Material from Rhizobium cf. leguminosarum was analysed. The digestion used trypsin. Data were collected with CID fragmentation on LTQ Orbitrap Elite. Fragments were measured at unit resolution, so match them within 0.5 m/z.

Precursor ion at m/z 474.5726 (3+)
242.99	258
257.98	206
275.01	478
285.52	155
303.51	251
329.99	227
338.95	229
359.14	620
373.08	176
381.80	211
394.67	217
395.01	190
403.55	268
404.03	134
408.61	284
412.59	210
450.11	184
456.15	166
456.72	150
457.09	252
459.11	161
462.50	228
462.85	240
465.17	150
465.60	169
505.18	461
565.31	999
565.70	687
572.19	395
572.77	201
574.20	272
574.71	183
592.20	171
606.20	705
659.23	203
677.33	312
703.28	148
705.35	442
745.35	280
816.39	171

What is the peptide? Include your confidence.
LFHSLFATDDQK - secure, 99%

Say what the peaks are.
m/z 275.01: y2
m/z 373.08: y3-NH3 or b6 2+
m/z 408.61: b7 2+
m/z 412.59: y7 2+
m/z 459.11: b8 2+
m/z 505.18: y4
m/z 565.31: b10-H2O 2+
m/z 574.20: b10 2+
m/z 606.20: y5
m/z 677.33: y6
m/z 745.35: b6
m/z 816.39: b7

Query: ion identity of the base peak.
That peak, m/z 565.31, is b10-H2O 2+: the first 10 residues (LFHSLFATDD), charge 2+ after loss of water.

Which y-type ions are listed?
y2, y4, y5, y6 and y7.